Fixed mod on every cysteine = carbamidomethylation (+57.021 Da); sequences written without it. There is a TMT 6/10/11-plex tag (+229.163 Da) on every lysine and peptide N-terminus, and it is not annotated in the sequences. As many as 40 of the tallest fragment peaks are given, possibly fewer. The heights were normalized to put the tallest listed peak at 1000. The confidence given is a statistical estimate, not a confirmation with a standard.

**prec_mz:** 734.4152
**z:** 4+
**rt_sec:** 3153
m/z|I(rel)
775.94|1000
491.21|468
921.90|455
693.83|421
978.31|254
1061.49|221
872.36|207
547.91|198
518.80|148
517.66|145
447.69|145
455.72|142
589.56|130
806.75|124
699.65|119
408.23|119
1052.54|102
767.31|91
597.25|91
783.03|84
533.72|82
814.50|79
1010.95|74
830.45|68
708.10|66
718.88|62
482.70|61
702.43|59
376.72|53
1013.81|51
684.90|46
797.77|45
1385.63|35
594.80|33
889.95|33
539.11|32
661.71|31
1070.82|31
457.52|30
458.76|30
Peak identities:
ion	m/z
y(1)	376.72
y(2)	447.69
y(3)	518.80
y(4)	589.56
y(6) 2+	408.23
y(11) 2+	693.83
y(12) 2+	872.36
y(13) 2+	921.90
y(14) 2+	978.31
y(15) 2+	1013.81
y(16) 2+	1070.82
b(2)	457.52
b(3)	594.80
b(6) 2+	455.72
b(7) 2+	491.21
b(9) 2+	597.25
b(10) 2+	775.94
b(10) 3+	517.66
b(14) 2+	1010.95
b(15) 2+	1061.49
b(15) 3+	708.10
b(17) 3+	783.03
b(18) 3+	806.75
b(19) 3+	830.45
y(5)-H2O	699.65
y(6)-NH3	797.77
b(15)-H2O 2+	1052.54
Proposed peptide: INHSNNAIVKPPEM[Oxidation]TPQAAAK
Confidence in the match: 99%
Calculated monoisotopic mass: 2933.6365 Da
Precursor mass error: -1.7 ppm
Source protein: Splicing regulatory glutamine/lysine-rich protein 1 (SREK1, Q8WXA9)

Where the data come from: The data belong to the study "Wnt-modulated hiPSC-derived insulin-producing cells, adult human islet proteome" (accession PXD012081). Derived from Homo sapiens. The digestion used trypsin. Setup: Orbitrap Fusion, CID. Low-resolution MS/MS; allow 0.5 m/z on fragment masses.